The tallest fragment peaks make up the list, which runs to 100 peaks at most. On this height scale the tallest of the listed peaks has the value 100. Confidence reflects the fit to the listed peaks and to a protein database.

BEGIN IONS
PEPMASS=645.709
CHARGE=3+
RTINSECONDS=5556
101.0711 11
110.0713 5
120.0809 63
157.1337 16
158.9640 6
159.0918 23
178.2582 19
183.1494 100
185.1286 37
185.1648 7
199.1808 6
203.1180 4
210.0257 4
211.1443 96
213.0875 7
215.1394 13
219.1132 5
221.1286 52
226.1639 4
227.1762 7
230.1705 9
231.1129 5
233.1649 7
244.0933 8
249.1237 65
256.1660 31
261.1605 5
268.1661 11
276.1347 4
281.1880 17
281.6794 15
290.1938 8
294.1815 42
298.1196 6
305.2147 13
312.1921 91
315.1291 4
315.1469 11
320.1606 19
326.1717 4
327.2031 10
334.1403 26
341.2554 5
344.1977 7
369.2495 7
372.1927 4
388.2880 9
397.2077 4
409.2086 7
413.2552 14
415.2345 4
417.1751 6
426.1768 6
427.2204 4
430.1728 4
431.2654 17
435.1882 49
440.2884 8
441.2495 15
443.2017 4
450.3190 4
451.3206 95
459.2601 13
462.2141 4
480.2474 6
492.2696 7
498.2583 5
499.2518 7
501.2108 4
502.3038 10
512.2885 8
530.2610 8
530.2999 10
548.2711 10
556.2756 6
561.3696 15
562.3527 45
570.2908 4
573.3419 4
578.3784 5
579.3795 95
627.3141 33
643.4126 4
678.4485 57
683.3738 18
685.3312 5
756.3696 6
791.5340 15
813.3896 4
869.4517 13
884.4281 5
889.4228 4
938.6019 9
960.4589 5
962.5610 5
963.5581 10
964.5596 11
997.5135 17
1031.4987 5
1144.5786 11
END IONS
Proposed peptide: LAALADQWQFLVQK[TMTpro]
Confidence: 99%
Could also be: none in contention
Calculated monoisotopic mass: 1934.0950 Da; Share of listed intensity explained: 40%; Bonds covered: 11 of 13; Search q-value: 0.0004; Protein: Spectrin alpha chain, non-erythrocytic 1 (Sptan1, P16546)
Identified fragments: 101.0711: Imm-Q, 120.0809: Imm-F, 157.1337: a2, 159.0918: Imm-W, 185.1286: b2, 226.1639: y1 2+, 256.1660: b3, 281.6794: y2-NH3 2+, 290.1938: y2 2+, 305.2147: whole tag, 315.1291: ADQ internal, 327.2031: AALA internal, 341.2554: a4, 369.2495: b4, 430.1728: DQW internal, 440.2884: b5, 443.2017: QWQ internal, 451.3206: y1, 462.2141: WQF internal, 501.2108: ADQW internal, 561.3696: y2-H2O, 562.3527: y2-NH3, 579.3795: y2, 678.4485: y3, 683.3738: b7, 791.5340: y4, 869.4517: b8, 938.6019: y5, 997.5135: b9, 1144.5786: b10

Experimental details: Sampled organism(s): Mus musculus. Conditions of this sample: material: heart. The digesting enzyme was trypsin. Instrument: Orbitrap Fusion Lumos, HCD.